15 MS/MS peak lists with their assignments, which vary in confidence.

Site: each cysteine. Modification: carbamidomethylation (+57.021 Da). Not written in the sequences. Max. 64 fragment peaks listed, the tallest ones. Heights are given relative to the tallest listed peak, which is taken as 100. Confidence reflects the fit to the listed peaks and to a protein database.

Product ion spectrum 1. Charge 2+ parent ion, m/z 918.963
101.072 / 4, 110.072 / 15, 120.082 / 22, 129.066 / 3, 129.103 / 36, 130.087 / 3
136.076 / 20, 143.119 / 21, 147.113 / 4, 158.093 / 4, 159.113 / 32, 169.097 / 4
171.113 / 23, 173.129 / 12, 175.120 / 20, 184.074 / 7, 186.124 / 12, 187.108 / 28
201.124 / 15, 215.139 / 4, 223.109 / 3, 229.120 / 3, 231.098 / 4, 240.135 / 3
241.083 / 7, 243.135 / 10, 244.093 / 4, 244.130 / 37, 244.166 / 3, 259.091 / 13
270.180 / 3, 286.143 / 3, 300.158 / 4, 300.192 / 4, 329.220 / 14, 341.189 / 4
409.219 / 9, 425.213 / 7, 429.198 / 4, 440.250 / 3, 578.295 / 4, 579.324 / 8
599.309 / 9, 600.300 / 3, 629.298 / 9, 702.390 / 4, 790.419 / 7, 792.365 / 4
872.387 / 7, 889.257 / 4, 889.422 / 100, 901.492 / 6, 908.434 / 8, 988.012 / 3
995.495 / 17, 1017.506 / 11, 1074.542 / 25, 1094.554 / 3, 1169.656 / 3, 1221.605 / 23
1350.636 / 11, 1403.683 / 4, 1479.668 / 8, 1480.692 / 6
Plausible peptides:
1) SVGLEEFGKPYGFYSR selected as M+1: very likely, 90%
Peak annotations:
175.120 → y1
425.213 → y3
629.298 → y5
792.365 → y6
889.422 → y7
1017.506 → y8
1074.542 → y9
1221.605 → y10
1350.636 → y11
1479.668 → y12
187.108 → b2
244.130 → b3
158.093 → y1-NH3
872.387 → y7-NH3
169.097 → b2-H2O
159.113 → a2
143.119 → int GL-CO
171.113 → int GL
186.124 → int GK
215.139 → int LE-CO
231.098 → int EE-CO
241.083 → int EE-H2O
243.135 → int LE
259.091 → int EE
270.180 → int VGL
429.198 → int GLEE
120.082 → imm. F
136.076 → imm. Y

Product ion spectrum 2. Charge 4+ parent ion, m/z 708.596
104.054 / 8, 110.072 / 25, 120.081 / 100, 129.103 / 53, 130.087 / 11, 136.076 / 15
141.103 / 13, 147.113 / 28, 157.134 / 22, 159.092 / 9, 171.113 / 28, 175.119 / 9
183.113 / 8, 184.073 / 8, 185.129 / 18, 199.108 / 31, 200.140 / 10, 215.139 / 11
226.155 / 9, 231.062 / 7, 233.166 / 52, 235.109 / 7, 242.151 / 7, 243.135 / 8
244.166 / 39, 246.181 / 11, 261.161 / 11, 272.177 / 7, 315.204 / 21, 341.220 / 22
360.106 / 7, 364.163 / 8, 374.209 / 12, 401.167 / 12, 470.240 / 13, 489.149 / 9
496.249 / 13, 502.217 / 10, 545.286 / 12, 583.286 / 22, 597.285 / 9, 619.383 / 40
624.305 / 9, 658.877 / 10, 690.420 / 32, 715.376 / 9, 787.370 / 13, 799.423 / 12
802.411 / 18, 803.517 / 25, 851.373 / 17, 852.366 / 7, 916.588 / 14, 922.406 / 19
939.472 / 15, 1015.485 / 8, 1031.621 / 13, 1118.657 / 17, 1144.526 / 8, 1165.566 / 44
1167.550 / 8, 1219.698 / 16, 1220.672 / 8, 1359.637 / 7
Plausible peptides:
1) IFDDEEFEKAGATLVPEHSWVDAPK selected as M+1: very likely, 90%
Peak annotations:
147.113 → y1
244.166 → y2
315.204 → y3
715.376 → y6
802.411 → y7
939.472 → y8
470.240 → y8^2
1165.566 → y10
583.286 → y10^2
261.161 → b2
129.103 → y1-H2O
130.087 → y1-NH3
226.155 → y2-H2O
624.305 → y11-NH3^2
233.166 → a2
360.106 → int DDE
364.163 → int PEH
489.149 → int DDEE
110.072 → imm. H
120.081 → imm. F
159.092 → imm. W

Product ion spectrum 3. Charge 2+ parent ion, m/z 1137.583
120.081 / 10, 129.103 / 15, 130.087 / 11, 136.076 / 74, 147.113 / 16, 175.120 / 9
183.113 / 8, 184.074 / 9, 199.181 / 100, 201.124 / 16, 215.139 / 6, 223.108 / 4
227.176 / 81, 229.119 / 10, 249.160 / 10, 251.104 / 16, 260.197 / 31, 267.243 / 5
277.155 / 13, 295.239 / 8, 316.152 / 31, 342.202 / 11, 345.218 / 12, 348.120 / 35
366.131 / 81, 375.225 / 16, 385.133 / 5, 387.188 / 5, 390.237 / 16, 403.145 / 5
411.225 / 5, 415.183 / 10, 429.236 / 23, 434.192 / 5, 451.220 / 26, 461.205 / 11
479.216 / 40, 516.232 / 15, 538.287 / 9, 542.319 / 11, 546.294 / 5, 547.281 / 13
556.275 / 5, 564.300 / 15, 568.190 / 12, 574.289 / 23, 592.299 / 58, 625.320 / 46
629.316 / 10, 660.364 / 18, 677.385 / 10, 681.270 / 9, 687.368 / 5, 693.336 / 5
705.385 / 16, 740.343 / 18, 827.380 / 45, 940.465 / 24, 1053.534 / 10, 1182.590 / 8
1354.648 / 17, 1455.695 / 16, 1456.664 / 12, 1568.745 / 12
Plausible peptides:
1) LIYSDIITGDEIISDSYDLK selected as M+1: near certain, 99%
Peak annotations:
147.113 → y1
260.197 → y2
375.225 → y3
538.287 → y4
625.320 → y5
740.343 → y6
827.380 → y7
940.465 → y8
1182.590 → y10
1354.648 → y12
1455.695 → y13
227.176 → b2
390.237 → b3
592.299 → b5
705.385 → b6
129.103 → y1-H2O
130.087 → y1-NH3
574.289 → b5-H2O
687.368 → b6-H2O
199.181 → a2
564.300 → a5
677.385 → a6
183.113 → int IS-H2O
201.124 → int IS
215.139 → int IT
223.108 → int YS-CO
229.119 → int DI
249.160 → int IY-CO
251.104 → int YS
277.155 → int IY
316.152 → int SDI
342.202 → int DII
348.120 → int YSD-H2O
366.131 → int YSD
387.188 → int ITGD
403.145 → int TGDE
415.183 → int GDEI
429.236 → int SDII
479.216 → int IYSD
136.076 → imm. Y

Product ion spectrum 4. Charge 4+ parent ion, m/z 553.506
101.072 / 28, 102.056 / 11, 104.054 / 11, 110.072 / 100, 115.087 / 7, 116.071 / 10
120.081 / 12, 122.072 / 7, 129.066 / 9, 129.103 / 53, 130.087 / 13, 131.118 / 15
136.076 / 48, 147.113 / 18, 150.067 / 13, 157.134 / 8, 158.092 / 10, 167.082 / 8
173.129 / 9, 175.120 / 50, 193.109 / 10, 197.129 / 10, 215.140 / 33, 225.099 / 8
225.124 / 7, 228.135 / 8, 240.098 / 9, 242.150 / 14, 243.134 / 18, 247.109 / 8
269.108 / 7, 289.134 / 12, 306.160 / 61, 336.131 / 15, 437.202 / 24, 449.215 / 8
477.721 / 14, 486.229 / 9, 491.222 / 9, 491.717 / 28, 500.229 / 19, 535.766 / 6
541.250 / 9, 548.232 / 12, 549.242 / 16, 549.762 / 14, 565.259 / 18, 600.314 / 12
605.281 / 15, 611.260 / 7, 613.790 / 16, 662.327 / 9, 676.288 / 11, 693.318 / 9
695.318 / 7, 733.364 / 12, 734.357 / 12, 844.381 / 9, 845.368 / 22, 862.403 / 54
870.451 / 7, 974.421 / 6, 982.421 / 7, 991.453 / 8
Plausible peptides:
1) QMRPDYAHVQYQQQMMR selected as M+1: very likely, 95%
Peak annotations:
175.120 → y1
306.160 → y2
437.202 → y3
565.259 → y4
693.318 → y5
862.403 → b7
500.229 → b8^2
549.762 → b9^2
613.790 → b10^2
695.318 → b11^2
158.092 → y1-NH3
289.134 → y2-NH3
548.232 → y4-NH3
676.288 → y5-NH3
611.260 → b5-NH3
844.381 → b7-H2O
845.368 → b7-NH3
982.421 → b8-NH3
491.222 → b8-H2O^2
491.717 → b8-NH3^2
541.250 → b9-NH3^2
605.281 → b10-NH3^2
101.072 → a1
228.135 → int VQ
104.054 → imm. M
110.072 → imm. H
136.076 → imm. Y

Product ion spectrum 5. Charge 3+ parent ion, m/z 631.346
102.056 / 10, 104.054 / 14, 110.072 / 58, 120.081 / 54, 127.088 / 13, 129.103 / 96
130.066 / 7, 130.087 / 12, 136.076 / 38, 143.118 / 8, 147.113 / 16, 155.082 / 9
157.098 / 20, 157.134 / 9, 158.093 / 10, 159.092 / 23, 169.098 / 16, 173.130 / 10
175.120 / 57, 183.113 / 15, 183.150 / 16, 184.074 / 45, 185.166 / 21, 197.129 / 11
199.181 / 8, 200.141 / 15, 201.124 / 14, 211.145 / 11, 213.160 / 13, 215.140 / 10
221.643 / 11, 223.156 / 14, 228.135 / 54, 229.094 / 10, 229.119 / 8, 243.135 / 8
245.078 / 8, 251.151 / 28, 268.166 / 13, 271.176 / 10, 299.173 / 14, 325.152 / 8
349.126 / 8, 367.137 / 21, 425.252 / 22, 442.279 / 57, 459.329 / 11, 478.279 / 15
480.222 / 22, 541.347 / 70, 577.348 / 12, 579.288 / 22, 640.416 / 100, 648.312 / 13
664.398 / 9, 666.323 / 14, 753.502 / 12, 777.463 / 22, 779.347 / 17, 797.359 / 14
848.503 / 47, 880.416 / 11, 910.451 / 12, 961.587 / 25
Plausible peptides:
1) NDHLVSMLNNLVVPAVR selected as M+1: very likely, 95%
Peak annotations:
175.120 → y1
442.279 → y4
221.643 → y4^2
541.347 → y5
271.176 → y5^2
640.416 → y6
753.502 → y7
367.137 → b3
184.074 → b3^2
480.222 → b4
579.288 → b5
666.323 → b6
797.359 → b7
910.451 → b8
158.093 → y1-NH3
425.252 → y4-NH3
349.126 → b3-H2O
648.312 → b6-H2O
325.152 → b6-NH3^2
779.347 → b7-H2O
169.098 → int PA
185.166 → int LV-CO
197.129 → int VP
200.141 → int LN-CO
213.160 → int LV
223.156 → int HL-CO
228.135 → int LN
229.094 → int NN
251.151 → int HL
268.166 → int VPA
104.054 → imm. M
110.072 → imm. H

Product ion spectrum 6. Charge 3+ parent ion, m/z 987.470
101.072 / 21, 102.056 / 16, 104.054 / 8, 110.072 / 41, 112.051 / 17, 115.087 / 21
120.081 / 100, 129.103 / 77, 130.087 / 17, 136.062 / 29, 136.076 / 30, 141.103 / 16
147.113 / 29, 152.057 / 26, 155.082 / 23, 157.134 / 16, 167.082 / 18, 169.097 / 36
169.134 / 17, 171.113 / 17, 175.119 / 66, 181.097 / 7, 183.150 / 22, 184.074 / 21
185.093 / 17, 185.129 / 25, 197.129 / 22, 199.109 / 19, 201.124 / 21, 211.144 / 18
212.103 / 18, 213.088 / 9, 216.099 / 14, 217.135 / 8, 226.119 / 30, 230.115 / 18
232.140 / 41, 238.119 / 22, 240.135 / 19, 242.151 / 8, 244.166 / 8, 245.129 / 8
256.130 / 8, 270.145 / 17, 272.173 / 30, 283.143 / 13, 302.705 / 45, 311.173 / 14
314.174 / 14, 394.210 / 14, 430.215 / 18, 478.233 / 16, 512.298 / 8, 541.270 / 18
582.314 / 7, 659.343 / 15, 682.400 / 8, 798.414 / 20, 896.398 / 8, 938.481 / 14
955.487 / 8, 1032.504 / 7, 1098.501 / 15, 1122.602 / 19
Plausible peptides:
1) S[+79.9663]KMTPTAVPGGVTAVGGNGVMNGHGVVGDGR selected as M+1: toss-up, 45%
2) SKMT[+79.9663]PTAVPGGVTAVGGNGVMNGHGVVGDGR selected as M+1: long shot, 10%
Too few site-determining ions to place the modification firmly.
Peak annotations for the first candidate:
175.119 → y1
232.140 → y2
659.343 → y7
1098.501 → y11
955.487 → y21^2
1032.504 → y23^2
896.398 → b8
430.215 → b4-H3PO4
798.414 → b8-H3PO4
104.054 → imm. M
110.072 → imm. H

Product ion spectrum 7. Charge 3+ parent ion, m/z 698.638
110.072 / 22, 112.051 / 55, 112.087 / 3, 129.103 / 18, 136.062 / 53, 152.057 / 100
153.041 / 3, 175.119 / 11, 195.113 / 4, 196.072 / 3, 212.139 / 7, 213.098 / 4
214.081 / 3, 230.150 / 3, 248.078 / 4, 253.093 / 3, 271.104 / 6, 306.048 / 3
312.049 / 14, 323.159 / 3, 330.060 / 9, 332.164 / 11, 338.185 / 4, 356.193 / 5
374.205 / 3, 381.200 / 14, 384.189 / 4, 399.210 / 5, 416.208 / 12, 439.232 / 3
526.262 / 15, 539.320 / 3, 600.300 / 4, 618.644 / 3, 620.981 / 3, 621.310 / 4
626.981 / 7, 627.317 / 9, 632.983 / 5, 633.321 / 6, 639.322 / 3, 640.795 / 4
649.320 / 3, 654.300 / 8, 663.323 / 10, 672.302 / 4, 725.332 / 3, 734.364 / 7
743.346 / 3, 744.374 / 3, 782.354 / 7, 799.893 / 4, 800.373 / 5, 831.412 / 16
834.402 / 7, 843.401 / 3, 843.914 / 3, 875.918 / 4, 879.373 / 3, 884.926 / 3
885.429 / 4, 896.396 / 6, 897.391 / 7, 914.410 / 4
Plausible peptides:
1) KTS[+79.9663]IRSNGGGGS[+79.9663]PAHSTYR selected as M+1: toss-up, 60%
2) KT[+79.9663]SIRSNGGGGS[+79.9663]PAHSTYR selected as M+1: long shot, 15%
3) KTS[+79.9663]IRS[+79.9663]NGGGGSPAHSTYR selected as M+1: long shot, 10%
Too few site-determining ions to place the modification firmly.
Peak annotations for the first candidate:
175.119 → y1
338.185 → y2
439.232 → y3
526.262 → y4
663.323 → y5
332.164 → y5^2
734.364 → y6
831.412 → y7
416.208 → y7^2
230.150 → b2
323.159 → y5-H2O^2
743.346 → y15-H3PO4^2
799.893 → y16-H3PO4^2
212.139 → b2-H2O
110.072 → imm. H
112.087 → imm. R-NH3

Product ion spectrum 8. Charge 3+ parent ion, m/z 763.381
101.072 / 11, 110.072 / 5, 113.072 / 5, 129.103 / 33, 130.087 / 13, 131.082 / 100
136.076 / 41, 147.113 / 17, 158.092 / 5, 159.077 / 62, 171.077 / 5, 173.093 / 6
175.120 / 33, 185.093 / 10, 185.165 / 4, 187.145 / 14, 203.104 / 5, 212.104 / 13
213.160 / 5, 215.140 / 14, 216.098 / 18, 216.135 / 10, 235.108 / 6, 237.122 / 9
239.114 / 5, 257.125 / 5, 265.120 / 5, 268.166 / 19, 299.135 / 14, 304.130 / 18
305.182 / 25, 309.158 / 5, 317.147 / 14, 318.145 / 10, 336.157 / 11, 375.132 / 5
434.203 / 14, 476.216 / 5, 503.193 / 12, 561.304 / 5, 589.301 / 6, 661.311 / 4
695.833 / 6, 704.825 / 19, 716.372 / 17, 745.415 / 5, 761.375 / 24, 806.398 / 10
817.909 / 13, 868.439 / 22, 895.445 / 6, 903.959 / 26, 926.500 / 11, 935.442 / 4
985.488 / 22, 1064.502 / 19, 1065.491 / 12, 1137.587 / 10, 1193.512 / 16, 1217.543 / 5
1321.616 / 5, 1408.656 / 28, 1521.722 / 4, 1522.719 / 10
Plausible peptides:
1) SAGTYATIISKEEETREDGTK selected as M+2: near certain, 99%
Peak annotations:
147.113 → y1
305.182 → y3
806.398 → y7
935.442 → y8
1064.502 → y9
1193.512 → y10
1321.616 → y11
661.311 → y11^2
1408.656 → y12
704.825 → y12^2
1521.722 → y13
761.375 → y13^2
817.909 → y14^2
868.439 → y15^2
903.959 → y16^2
985.488 → y17^2
159.077 → b2
216.098 → b3
317.147 → b4
129.103 → y1-H2O
130.087 → y1-NH3
695.833 → y12-H2O^2
895.445 → y16-NH3^2
299.135 → b4-H2O
131.082 → a2
173.093 → int AT
187.145 → int TI-CO
215.140 → int TI
216.135 → int SK
235.108 → int YA
237.122 → int TY-CO
265.120 → int TY
318.145 → int TYA-H2O
336.157 → int TYA
136.076 → imm. Y
1522.719 → y13 iso1

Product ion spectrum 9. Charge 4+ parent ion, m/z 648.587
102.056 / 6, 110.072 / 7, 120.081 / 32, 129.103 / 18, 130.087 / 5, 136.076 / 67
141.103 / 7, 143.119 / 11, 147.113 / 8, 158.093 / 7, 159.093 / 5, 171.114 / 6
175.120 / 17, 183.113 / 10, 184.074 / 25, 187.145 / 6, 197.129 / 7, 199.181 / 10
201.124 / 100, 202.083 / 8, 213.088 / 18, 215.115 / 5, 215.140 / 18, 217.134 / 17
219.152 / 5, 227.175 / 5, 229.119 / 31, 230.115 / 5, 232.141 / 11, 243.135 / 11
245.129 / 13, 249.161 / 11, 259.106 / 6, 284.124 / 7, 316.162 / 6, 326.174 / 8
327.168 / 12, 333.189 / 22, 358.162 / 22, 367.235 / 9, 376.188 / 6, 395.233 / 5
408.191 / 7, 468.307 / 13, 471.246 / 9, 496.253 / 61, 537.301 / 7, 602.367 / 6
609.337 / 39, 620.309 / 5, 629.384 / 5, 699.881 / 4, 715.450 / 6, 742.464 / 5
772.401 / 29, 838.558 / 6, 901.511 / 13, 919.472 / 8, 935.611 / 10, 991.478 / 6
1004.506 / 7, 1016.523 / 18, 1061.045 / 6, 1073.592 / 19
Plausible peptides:
1) DLELILDRYEKGEPFYLYTGR selected as M+1: near certain, 99%
Peak annotations:
175.120 → y1
232.141 → y2
333.189 → y3
496.253 → y4
609.337 → y5
772.401 → y6
919.472 → y7
1016.523 → y8
229.119 → b2
358.162 → b3
471.246 → b4
158.093 → y1-NH3
215.115 → y2-NH3
316.162 → y3-NH3
201.124 → a2
199.181 → int LI-CO
215.140 → int LE-CO
217.134 → int PF-CO
227.175 → int LI
243.135 → int LE
245.129 → int PF
284.124 → int GEP
408.191 → int PFY
102.056 → imm. E
120.081 → imm. F
136.076 → imm. Y

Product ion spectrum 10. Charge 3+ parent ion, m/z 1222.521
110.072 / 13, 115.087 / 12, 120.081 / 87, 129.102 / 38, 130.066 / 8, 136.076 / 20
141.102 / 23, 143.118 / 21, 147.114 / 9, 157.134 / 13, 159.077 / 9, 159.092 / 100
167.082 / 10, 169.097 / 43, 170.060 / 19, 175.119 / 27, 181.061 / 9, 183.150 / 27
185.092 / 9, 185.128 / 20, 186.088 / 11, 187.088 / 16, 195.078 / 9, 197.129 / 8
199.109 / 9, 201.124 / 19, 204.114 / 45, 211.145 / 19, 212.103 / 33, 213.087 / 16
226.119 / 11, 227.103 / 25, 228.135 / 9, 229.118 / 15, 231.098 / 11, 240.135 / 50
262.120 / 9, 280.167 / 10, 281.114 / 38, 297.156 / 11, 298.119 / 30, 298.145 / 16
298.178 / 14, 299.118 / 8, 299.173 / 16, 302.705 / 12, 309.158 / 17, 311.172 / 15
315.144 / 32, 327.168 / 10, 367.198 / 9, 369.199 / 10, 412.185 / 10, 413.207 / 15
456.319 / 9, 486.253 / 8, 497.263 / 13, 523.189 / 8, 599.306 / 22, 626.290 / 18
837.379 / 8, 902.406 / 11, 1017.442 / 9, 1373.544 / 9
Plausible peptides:
1) WQPLSSVDPNPIADNDPFSLGDS[+79.9663]DDEFEQGHR selected as M+1: likely, 70%
2) WQPLSSVDPNPIADNDPFS[+79.9663]LGDSDDEFEQGHR selected as M+1: long shot, 10%
Too few site-determining ions to place the modification firmly.
Peak annotations for the first candidate:
175.119 → y1
369.199 → y3
497.263 → y4
626.290 → y5
902.406 → y7
1017.442 → y8
315.144 → b2
1373.544 → y12-H3PO4
298.119 → b2-NH3
280.167 → int PLS-H2O
298.178 → int PLS
309.158 → int PNP
599.306 → int PLSSVD
110.072 → imm. H
120.081 → imm. F
159.092 → imm. W

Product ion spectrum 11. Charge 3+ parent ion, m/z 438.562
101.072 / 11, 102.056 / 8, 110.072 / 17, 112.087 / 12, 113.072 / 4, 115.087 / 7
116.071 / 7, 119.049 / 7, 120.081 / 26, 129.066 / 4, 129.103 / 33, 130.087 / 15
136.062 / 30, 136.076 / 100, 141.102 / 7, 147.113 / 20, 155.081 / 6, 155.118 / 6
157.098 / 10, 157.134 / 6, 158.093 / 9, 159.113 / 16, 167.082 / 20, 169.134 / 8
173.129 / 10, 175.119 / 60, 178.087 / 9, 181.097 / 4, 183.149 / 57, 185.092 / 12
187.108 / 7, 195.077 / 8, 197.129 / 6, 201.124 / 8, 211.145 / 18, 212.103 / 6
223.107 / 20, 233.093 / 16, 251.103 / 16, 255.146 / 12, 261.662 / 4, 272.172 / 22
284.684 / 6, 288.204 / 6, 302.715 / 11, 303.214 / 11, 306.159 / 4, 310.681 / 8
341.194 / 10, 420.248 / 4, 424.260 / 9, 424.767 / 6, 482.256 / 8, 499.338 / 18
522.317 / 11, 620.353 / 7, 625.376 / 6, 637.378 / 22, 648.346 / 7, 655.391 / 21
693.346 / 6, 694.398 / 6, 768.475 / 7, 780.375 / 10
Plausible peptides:
1) YSVPLSS[+79.9663]PVKR selected as M+1: very likely, 90%
Peak annotations:
175.119 → y1
303.214 → y2
499.338 → y4
482.256 → y8^2
251.103 → b2
158.093 → y1-NH3
284.684 → y5-H3PO4^2
655.391 → y6-H3PO4
768.475 → y7-H3PO4
233.093 → b2-H2O
223.107 → a2
112.087 → imm. R-NH3
136.076 → imm. Y

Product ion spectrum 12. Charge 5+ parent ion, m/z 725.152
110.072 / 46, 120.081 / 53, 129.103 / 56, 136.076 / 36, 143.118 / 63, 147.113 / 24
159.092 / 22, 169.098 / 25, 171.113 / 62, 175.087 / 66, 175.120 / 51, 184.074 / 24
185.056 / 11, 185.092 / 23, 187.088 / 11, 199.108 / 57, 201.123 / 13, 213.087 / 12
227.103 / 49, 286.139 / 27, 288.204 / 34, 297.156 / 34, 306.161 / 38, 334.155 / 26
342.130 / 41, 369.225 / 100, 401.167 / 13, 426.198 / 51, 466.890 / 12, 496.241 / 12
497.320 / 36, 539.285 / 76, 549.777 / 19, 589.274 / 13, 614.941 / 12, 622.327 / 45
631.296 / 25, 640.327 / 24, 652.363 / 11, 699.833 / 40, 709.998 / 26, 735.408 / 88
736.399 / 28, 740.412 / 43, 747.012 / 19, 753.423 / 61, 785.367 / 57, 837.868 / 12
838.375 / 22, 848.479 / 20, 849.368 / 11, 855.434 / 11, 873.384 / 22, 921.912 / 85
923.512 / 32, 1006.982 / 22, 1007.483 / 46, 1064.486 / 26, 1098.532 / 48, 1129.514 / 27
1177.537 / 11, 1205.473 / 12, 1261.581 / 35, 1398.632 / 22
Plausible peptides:
1) IPAQEITIGLDDPEDGSDINKHYGWDNEKPPR selected as M+2: very likely, 85%
Peak annotations:
175.120 → y1
369.225 → y3
497.320 → y4
740.412 → y6
855.434 → y7
1098.532 → y9
549.777 → y9^2
1261.581 → y10
631.296 → y10^2
1398.632 → y11
699.833 → y11^2
466.890 → y11^3
1006.982 → y17^2
1064.486 → y18^2
709.998 → y18^3
1177.537 → y20^2
785.367 → y20^3
539.285 → b5
652.363 → b6
753.423 → b7
923.512 → b9
735.408 → b7-H2O
736.399 → b7-NH3
848.479 → b8-H2O
143.118 → int IG-CO
169.098 → int PA
171.113 → int IG
185.092 → int DP-CO
199.108 → int PE-CO
213.087 → int DP
227.103 → int PE
286.139 → int GLD
297.156 → int PAQ
342.130 → int DPE
401.167 → int GLDD
426.198 → int PAQE
640.327 → int PAQEIT
110.072 → imm. H
136.076 → imm. Y
159.092 → imm. W
1007.483 → y17^2 iso1

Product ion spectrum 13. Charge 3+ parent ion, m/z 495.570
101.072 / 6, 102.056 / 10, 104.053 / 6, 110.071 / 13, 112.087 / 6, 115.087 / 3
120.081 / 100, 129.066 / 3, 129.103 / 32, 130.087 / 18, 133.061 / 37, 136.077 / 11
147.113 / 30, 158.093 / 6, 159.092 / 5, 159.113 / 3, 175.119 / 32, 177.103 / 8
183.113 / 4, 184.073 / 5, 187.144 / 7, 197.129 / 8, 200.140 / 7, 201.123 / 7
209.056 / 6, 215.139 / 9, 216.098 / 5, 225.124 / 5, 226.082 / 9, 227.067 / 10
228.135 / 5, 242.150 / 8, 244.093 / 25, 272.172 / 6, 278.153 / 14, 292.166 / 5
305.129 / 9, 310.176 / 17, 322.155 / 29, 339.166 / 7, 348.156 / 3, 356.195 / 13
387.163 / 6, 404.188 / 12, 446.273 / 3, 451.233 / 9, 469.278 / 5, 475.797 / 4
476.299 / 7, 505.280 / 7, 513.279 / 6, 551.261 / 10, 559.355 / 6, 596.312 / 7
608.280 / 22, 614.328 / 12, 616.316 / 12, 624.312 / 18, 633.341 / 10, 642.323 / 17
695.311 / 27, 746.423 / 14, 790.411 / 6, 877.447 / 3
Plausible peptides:
1) ELRNEFSGFNDR selected as M+1: near certain, 99%
Peak annotations:
175.119 → y1
404.188 → y3
551.261 → y4
608.280 → y5
695.311 → y6
348.156 → y6^2
513.279 → b4
642.323 → b5
158.093 → y1-NH3
387.163 → y3-NH3
225.124 → b2-H2O
624.312 → b5-H2O
102.056 → a1
215.139 → a2
614.328 → a5
112.087 → imm. R-NH3
120.081 → imm. F

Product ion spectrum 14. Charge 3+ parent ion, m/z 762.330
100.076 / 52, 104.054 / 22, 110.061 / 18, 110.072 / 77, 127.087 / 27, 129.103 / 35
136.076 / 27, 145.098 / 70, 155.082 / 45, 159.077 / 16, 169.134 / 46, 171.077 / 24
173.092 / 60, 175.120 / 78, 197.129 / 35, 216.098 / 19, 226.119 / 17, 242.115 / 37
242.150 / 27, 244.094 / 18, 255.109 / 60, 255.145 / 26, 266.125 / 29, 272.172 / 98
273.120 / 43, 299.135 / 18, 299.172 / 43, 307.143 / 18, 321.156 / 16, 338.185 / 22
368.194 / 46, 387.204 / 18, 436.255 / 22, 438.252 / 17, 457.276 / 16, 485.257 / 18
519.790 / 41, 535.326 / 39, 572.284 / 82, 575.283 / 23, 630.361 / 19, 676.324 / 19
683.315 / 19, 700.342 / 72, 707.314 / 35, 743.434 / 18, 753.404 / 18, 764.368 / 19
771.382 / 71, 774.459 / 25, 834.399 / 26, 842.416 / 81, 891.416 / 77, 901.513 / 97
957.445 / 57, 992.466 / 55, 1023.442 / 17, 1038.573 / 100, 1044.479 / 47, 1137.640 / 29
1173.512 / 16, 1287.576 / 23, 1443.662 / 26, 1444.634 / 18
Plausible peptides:
1) ATSGMGAHQGVN[+0.9840]ESDAAQSFYR: toss-up, 40%
2) ATSGMGAHQ[+0.9840]GVNESDAAQSFYR: long shot, 35%
3) ATSGMGAHQGVNESDAAQSFYR selected as M+1: long shot, 10%
Peak annotations for the first candidate:
175.120 → y1
338.185 → y2
485.257 → y3
572.284 → y4
700.342 → y5
771.382 → y6
842.416 → y7
957.445 → y8
1044.479 → y9
1173.512 → y10
1444.634 → y13
173.092 → b2
321.156 → y2-NH3
683.315 → y5-NH3
155.082 → b2-H2O
242.115 → b3-H2O
299.135 → b4-H2O
145.098 → a2
266.125 → int GAH
104.054 → imm. M
110.072 → imm. H
136.076 → imm. Y

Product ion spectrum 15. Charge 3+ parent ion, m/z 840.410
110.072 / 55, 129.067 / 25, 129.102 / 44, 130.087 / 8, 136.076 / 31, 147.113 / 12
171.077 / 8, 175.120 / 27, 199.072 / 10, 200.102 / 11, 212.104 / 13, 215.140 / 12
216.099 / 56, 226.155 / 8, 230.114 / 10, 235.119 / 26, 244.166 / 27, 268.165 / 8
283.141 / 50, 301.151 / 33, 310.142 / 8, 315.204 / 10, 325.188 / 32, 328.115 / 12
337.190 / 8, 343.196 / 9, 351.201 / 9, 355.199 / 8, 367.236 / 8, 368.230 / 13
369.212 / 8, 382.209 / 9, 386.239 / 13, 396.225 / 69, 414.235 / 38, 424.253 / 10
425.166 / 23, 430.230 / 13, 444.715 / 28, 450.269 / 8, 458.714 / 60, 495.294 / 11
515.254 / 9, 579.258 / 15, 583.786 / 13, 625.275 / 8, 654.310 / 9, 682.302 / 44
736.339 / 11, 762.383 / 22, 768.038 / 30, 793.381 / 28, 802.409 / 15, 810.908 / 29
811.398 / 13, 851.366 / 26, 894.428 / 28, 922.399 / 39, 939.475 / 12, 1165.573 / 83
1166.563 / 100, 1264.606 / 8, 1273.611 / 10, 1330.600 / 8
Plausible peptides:
1) TNPPDDTGVPHILEHTTLCGSQK selected as M+2: very likely, 90%
Peak annotations:
147.113 → y1
579.258 → y5
793.381 → y7
894.428 → y8
1273.611 → y11
762.383 → y13^2
810.908 → y14^2
939.475 → y17^2
768.038 → y21^3
216.099 → b2
129.102 → y1-H2O
130.087 → y1-NH3
802.409 → y14-NH3^2
199.072 → b2-NH3
328.115 → int PDD
355.199 → int TGVP
425.166 → int PPDD
110.072 → imm. H

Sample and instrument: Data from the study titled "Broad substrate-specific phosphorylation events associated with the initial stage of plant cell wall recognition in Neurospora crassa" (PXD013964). Organism: Neurospora crassa. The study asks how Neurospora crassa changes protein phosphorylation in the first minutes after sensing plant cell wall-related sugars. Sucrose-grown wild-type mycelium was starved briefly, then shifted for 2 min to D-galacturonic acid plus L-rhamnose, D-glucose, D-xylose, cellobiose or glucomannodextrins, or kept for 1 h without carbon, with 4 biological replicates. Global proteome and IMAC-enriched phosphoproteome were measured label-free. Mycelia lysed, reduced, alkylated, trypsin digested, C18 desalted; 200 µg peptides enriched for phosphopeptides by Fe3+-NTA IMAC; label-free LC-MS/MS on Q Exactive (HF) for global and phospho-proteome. Digested with trypsin.